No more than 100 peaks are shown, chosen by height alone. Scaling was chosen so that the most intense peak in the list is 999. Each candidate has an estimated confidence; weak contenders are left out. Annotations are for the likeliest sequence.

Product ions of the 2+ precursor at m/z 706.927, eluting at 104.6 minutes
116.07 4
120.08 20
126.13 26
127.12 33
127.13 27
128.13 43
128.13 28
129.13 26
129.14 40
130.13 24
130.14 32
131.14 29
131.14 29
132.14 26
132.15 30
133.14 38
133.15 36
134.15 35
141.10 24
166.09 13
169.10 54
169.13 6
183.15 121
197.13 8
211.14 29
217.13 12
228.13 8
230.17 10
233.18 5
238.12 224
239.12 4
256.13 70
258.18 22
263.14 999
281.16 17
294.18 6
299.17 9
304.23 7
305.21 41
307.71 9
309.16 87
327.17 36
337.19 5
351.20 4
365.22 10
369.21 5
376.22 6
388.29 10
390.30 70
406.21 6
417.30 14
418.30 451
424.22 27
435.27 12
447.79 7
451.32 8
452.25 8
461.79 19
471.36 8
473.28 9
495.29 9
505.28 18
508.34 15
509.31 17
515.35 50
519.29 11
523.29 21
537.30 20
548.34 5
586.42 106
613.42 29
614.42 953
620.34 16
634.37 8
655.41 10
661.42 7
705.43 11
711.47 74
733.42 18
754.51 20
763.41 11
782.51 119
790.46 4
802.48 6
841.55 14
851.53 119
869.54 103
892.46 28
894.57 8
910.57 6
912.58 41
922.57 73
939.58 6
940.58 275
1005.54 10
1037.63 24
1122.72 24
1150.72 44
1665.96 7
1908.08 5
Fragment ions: {"166.09": "y1", "263.14": "y2", "376.22": "y3", "473.28": "y4", "418.30": "b1", "515.35": "b2", "614.42": "b3", "711.47": "b4", "782.51": "b5", "869.54": "b6", "940.58": "b7", "1037.63": "b8", "1150.72": "b9", "851.53": "b6-H2O", "922.57": "b7-H2O", "390.30": "a1", "586.42": "a3", "754.51": "a5", "841.55": "a6", "912.58": "a7", "1122.72": "a9", "141.10": "int. PA-CO", "169.10": "int. PA", "169.13": "int. PV-CO", "183.15": "int. PI-CO", "197.13": "int. PV", "211.14": "int. PI", "238.12": "int. PAS-H2O", "256.13": "int. PAS", "294.18": "int. PVP", "327.17": "int. PASA", "365.22": "int. PVPA", "369.21": "int. SAPI", "424.22": "int. PASAP", "452.25": "int. PVPAS", "523.29": "int. PVPASA", "537.30": "int. PASAPI", "120.08": "imm F", "305.21": "cleaved tag", "126.13": "reporter", "127.12": "reporter", "127.13": "reporter", "128.13": "reporter", "128.13": "reporter", "129.13": "reporter", "129.14": "reporter", "130.13": "reporter", "130.14": "reporter", "131.14": "reporter", "131.14": "reporter", "132.14": "reporter", "132.15": "reporter", "133.14": "reporter", "133.15": "reporter", "134.15": "reporter", "239.12": "int. PAS-H2O 13C"}
Possible identities:
* [+304.2071]-LPVPASAPIPF [near certain]
Bond coverage: 10 of 10
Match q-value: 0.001
Protein match: Choline transporter-like protein 1 (Slc44a1, Q8VII6)
Residues: 161-171
Observed mass: 1411.839 Da
Order not fixed by the main ion series: none

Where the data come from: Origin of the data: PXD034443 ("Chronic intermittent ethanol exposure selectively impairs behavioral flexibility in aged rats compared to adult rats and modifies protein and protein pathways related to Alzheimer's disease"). Taxon: Rattus norvegicus. Digestion enzyme: trypsin. Acquisition was done on Q Exactive HF.